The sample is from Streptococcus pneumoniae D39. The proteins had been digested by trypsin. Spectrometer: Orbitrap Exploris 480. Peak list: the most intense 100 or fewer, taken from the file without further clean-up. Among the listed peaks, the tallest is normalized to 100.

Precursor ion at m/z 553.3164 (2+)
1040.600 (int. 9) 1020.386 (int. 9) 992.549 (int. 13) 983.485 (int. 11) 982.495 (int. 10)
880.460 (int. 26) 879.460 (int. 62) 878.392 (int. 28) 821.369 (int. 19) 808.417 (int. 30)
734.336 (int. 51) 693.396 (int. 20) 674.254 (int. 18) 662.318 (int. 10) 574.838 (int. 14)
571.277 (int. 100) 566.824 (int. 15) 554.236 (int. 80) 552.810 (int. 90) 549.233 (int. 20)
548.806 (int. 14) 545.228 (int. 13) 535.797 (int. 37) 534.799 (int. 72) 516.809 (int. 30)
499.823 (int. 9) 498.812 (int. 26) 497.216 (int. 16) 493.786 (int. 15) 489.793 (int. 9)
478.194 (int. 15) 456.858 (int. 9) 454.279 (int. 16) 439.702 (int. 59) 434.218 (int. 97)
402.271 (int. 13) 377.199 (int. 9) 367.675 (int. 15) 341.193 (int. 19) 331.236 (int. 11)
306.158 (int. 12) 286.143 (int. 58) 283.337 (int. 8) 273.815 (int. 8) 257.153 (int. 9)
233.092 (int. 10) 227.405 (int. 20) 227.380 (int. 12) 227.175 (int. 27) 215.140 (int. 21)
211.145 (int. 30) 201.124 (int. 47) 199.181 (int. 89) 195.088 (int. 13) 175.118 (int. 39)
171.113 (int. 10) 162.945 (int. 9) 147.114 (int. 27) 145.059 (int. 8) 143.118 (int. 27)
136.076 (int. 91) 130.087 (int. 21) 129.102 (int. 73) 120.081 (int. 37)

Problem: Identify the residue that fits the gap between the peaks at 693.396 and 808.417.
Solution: Subtraction gives 115.021, which matches the residue mass of aspartate (D) (115.027).

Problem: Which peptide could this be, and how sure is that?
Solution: LLADYQAIAK
Reliability: confident, 99%
Other possibilities: none

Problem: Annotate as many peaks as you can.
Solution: 136.076 = immonium Y; 199.181 = a2+; 129.102 = y1-H2O+; 879.460 = y8+; 201.124 = y2-NH3+; 808.417 = y7+; 147.114 = y1+; 227.175 = b2+; 880.460 = y8+ iso1; 130.087 = y1-NH3+; 693.396 = y6+; 478.194 = int(ADYQ); 992.549 = y9+; 402.271 = y4+; 331.236 = y3+; 257.153 = y5-NH3++